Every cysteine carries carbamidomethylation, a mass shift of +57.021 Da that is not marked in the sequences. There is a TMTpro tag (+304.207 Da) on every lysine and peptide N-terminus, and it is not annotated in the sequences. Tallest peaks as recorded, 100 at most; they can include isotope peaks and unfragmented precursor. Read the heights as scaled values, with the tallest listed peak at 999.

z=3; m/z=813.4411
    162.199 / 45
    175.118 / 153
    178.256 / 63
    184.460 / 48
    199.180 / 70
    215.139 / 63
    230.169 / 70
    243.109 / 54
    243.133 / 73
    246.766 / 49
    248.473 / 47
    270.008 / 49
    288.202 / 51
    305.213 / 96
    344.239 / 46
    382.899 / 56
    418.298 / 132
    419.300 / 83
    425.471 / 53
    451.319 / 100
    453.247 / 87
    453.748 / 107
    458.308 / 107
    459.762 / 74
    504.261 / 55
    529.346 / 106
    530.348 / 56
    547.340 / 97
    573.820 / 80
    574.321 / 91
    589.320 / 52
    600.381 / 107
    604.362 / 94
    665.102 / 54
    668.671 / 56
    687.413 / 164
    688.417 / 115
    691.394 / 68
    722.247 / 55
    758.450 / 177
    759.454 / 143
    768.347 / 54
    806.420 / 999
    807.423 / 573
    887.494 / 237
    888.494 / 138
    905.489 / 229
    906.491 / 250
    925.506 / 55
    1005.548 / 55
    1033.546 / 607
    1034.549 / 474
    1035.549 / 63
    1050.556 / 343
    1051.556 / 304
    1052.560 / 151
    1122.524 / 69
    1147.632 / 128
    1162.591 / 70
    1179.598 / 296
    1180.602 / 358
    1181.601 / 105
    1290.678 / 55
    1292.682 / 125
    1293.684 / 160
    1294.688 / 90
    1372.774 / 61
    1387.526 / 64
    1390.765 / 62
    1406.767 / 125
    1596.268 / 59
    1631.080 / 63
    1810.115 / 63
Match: LEGSDVQLLEYEASAAGLIR - 99%
Mass error: -0.4 ppm
Cleavages seen: 18 of 19
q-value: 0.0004
Observed mass: 2437.301 Da
Peaks accounted for: 175.118 [y1], 288.202 [y2], 458.308 [y4], 529.346 [y5], 600.381 [y6], 687.413 [y7], 758.450 [y8], 887.494 [y9], 1050.556 [y10], 1179.598 [y11], 1292.682 [y12], 418.298 [b1], 547.340 [b2], 604.362 [b3], 691.394 [b4], 806.420 [b5], 905.489 [b6], 1033.546 [b7], 1005.548 [a7], 215.139 [internal-LE-CO], 243.133 [internal-LE], 305.213 [tag ion], 530.348 [y5 13C], 688.417 [y7 13C], 759.454 [y8 13C], 807.423 [b5 13C], 888.494 [y9 13C], 906.491 [b6 13C], 1034.549 [b7 13C], 1035.549 [b7 13C2], 1051.556 [y10 13C], 1052.560 [y10 13C2], 1180.602 [y11 13C], 1181.601 [y11 13C2], 1293.684 [y12 13C], 1294.688 [y12 13C2]

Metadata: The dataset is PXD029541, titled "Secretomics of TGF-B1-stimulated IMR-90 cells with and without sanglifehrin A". Biological source: Homo sapiens. Sample details: strain: IMR-90; material: lung fibroblast culture supernatant (secretome); method: TMT multiplexed, Orbitrap Fusion Lumos; extract: tryptic peptides. Proteolysis was carried out with trypsin.